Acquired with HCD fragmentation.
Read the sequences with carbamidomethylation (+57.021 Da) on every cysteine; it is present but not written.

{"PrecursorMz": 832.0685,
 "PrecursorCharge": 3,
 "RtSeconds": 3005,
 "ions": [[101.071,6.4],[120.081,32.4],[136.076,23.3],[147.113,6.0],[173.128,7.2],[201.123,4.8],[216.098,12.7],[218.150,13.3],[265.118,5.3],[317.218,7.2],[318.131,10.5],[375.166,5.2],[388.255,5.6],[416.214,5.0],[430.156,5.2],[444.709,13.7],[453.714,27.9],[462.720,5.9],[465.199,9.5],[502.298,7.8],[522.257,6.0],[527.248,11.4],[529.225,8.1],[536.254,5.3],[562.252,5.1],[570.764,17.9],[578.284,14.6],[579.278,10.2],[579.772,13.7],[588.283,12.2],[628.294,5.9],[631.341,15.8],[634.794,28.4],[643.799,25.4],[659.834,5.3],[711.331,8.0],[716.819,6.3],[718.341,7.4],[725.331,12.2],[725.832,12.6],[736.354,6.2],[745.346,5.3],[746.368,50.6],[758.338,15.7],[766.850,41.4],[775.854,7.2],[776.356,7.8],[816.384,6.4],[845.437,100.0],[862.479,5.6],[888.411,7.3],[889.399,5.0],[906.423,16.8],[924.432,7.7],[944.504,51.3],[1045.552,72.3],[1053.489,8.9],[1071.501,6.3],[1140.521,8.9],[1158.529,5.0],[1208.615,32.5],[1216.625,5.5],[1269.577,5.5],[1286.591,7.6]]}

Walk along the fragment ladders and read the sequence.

The neutral mass of the precursor (m/z 832.0685, 3+) is 2493.184 Da.

y-ion ladder, read starting at the C-terminus, from H2O plus a proton (19.018):
y1 147.113: +128.095 = K
y2 218.150: +71.037 = A
y3 317.218: +99.068 = V
y4 388.255: +71.037 = A
y5 502.298: +114.043 = N
y6 631.341: +129.043 = E
y7 746.368: +115.027 = D
y8 845.437: +99.069 = V
y9 944.504: +99.067 = V
y10 1045.552: +101.048 = T
y11 1208.615: +163.063 = Y
Step from the final y ion to the whole peptide (MH+): 1285.58 = a gap (residues unknown)

b series from the N-terminal end, starting value H+ (1.007):
b2 318.131: +317.124 = a gap (could be M + W, in either order)
b3 465.199: +147.068 = F
b4 578.284: +113.085 = L/I
b6 736.354: +158.070 = a gap (could be A + S, or G + T, in either order)
b8 924.432: +188.078 = a gap (could be G + M, or S + T, in either order)
b9 1071.501: +147.069 = F
b10 1158.529: +87.028 = S
b11 1286.591: +128.062 = Q

Sequence with mass gaps: <317.124>FL<158.070><188.078>FSQYTVVDENAVAK. I and L are not distinguished.

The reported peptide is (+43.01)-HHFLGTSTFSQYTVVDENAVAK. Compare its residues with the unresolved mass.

Gap 317.124 -> (+43.01)-HH (317.124)
Gap 158.070 -> GT (158.069)
Gap 188.078 -> ST (188.080)
The whole peptide comes to 2493.192 Da, against 2493.184 measured.

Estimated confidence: secure
Interpreted peaks: 101.071 imm Q | 120.081 imm F | 136.076 imm Y | 147.113 y1 | 201.123 y2-17 | 216.098 SQ internal | 218.150 y2 | 265.118 YT internal | 317.218 y3 | 318.131 b2 | 388.255 y4 | 430.156 DENA internal | 453.714 b8-18^2 | 462.720 b8^2 | 465.199 b3 | 502.298 y5 | 527.248 b9-18^2 | 536.254 b9^2 | 570.764 b10-18^2 | 578.284 b4 | 579.772 b10^2 | 631.341 y6 | 634.794 b11-18^2 | 643.799 b11^2 | 659.834 y12-18^2 | 716.819 b12-17^2 | 718.341 b6-18 | 725.331 b12^2 | 725.832 b12^2 M+1 | 736.354 b6 | 746.368 y7 | 766.850 b13-18^2 | 775.854 b13^2 | 776.356 b13^2 M+1 | 816.384 b14-18^2 | 845.437 y8 | 906.423 b8-18 | 924.432 b8 | 944.504 y9 | 1045.552 y10 | 1053.489 b9-18 | 1071.501 b9 | 1140.521 b10-18 | 1158.529 b10 | 1208.615 y11 | 1286.591 b11